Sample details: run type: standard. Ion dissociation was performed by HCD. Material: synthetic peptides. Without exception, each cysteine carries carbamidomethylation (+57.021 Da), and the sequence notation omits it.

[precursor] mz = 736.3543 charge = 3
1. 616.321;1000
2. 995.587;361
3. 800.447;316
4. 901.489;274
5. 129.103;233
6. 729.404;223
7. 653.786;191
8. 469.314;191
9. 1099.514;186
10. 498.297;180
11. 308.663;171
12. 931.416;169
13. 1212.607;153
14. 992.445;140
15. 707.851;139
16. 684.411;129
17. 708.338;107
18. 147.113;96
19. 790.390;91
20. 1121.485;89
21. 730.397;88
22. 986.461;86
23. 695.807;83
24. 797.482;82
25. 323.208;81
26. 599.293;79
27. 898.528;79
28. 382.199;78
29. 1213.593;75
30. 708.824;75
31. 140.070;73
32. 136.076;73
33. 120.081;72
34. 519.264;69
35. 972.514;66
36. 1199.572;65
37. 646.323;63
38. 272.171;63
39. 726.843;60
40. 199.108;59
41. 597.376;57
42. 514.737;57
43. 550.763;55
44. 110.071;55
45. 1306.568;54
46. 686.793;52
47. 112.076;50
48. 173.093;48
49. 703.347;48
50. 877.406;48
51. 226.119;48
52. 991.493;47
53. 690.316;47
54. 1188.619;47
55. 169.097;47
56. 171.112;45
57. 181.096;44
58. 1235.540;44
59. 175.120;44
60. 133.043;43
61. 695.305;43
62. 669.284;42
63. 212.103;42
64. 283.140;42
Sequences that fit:
- FRVENGSSDENATALPGTWR: near certain
Modifications: none; Formula: C94H143N29O33; Precursor error: +0.3 ppm; Matched intensity: 46%; Cleavages seen: 13 of 19; Precursor neutral mass: 2206.041 Da; Residues whose order the peaks leave open: F1-N5, G17-W19
Ion assignments:
1. 616.321;1000 y5
2. 995.587;361 ?
3. 800.447;316 y7
4. 901.489;274 y8
5. 129.103;233 ?
6. 729.404;223 y6
7. 653.786;191 b12²⁺
8. 469.314;191 ?
9. 1099.514;186 ?
10. 498.297;180 ?
11. 308.663;171 y5²⁺
12. 931.416;169 ?
13. 1212.607;153 ?
14. 992.445;140 b9
15. 707.851;139 ?
16. 684.411;129 ?
17. 708.338;107 ?
18. 147.113;96 ?
19. 790.390;91 b7
20. 1121.485;89 b10
21. 730.397;88 ?
22. 986.461;86 ?
23. 695.807;83 b13-NH3²⁺
24. 797.482;82 ?
25. 323.208;81 ?
26. 599.293;79 y5-NH3
27. 898.528;79 ?
28. 382.199;78 ?
29. 1213.593;75 ?
30. 708.824;75 ?
31. 140.070;73 ?
32. 136.076;73 ?
33. 120.081;72 imm(F)
34. 519.264;69 y4
35. 972.514;66 y9
36. 1199.572;65 ?
37. 646.323;63 b5
38. 272.171;63 ?
39. 726.843;60 ?
40. 199.108;59 ?
41. 597.376;57 ?
42. 514.737;57 ?
43. 550.763;55 ?
44. 110.071;55 ?
45. 1306.568;54 b12
46. 686.793;52 ?
47. 112.076;50 ?
48. 173.093;48 int(AT)
49. 703.347;48 b6
50. 877.406;48 b8
51. 226.119;48 ?
52. 991.493;47 ?
53. 690.316;47 ?
54. 1188.619;47 ?
55. 169.097;47 ?
56. 171.112;45 ?
57. 181.096;44 ?
58. 1235.540;44 b11
59. 175.120;44 y1
60. 133.043;43 ?
61. 695.305;43 b13-H2O²⁺
62. 669.284;42 ?
63. 212.103;42 ?
64. 283.140;42 ?